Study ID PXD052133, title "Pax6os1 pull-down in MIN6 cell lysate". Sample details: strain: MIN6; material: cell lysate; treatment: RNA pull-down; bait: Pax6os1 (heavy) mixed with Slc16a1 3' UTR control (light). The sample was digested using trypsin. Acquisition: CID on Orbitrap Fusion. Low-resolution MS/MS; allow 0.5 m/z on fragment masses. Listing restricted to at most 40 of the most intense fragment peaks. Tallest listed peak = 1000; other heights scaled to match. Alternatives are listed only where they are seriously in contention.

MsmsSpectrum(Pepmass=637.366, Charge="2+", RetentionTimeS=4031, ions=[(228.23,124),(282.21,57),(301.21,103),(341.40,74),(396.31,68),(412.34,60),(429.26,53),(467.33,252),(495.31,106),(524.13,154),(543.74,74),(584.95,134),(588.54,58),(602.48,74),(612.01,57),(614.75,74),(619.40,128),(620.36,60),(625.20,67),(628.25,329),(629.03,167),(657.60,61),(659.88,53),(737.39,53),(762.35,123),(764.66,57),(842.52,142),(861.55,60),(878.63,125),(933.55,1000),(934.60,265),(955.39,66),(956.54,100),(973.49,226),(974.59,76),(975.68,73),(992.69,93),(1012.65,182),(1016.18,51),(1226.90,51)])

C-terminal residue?
Arginine, i.e. R.

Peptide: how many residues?
A total of 11 residues.

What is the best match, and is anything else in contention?
  LNIPVNQVNPR[+10.0083] [0.99]

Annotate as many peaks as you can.
282.21 is y2, 396.31 is y3, 495.31 is y4, 737.39 is y6, 933.55 is y8, 467.33 is y8(2+), 524.13 is y9(2+), 228.23 is b2, 341.40 is b3, 878.63 is b8, 992.69 is b9, 861.55 is b8-NH3, 628.25 is parent-H2O(2+), 934.60 is y8 13C

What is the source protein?
Sodium/potassium-transporting ATPase subunit alpha-1 (Atp1a1, Q8VDN2), residues 648 to 658.

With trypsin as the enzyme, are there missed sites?
Count: 0.

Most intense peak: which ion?
For m/z 933.55, the assignment is y8: the last 8 residues (PVNQVNPR), charge 1+.

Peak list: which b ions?
b2, b3, b8 and b9.